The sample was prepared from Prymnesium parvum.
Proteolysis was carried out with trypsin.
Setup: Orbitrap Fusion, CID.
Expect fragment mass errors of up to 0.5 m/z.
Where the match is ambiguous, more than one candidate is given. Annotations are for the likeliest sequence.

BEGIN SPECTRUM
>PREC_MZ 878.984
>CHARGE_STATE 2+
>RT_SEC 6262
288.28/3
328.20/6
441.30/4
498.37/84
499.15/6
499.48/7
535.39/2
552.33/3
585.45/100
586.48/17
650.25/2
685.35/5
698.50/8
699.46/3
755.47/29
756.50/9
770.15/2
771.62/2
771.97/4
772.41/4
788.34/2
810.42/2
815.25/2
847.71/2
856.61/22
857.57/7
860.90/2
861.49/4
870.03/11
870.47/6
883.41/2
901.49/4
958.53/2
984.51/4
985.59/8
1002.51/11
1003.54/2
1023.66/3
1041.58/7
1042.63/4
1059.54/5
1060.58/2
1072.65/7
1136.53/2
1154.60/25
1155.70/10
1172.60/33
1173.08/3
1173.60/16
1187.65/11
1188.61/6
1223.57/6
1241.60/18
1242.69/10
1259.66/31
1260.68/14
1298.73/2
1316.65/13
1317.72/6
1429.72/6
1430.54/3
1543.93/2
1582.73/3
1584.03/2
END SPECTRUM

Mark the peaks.
y2: 288.28
b3: 328.20
b4: 441.30
y4: 498.37
b5-H2O: 552.33
y5: 585.45
y5 iso1: 586.48
b6: 685.35
y6: 698.50
y6 iso1: 699.46
y7: 755.47
y7 iso1: 756.50
y14^2: 771.97
b7: 772.41
y8: 856.61
y8 iso1: 857.57
prec-H2O^2: 870.03
b8-H2O: 883.41
b8: 901.49
b9-H2O: 984.51
y9: 985.59
b9: 1002.51
b9 iso1: 1003.54
b10-H2O: 1041.58
b10-H2O iso1: 1042.63
b10: 1059.54
b10 iso1: 1060.58
y10: 1072.65
b11-H2O: 1154.60
b11-H2O iso1: 1155.70
b11: 1172.60
y11: 1187.65
y11 iso1: 1188.61
b12-H2O: 1241.60
b12-H2O iso1: 1242.69
b12: 1259.66
b12 iso1: 1260.68
y12-H2O: 1298.73
y12: 1316.65
y12 iso1: 1317.72
y13: 1429.72
y13 iso1: 1430.54
b15: 1582.73

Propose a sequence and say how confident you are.
TILIEDSETGLSPLLR [very high, 99%]

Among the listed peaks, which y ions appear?
y2, y4, y5, y6, y7, y8, y9, y10, y11, y12, y13 and y14.

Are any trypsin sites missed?
No.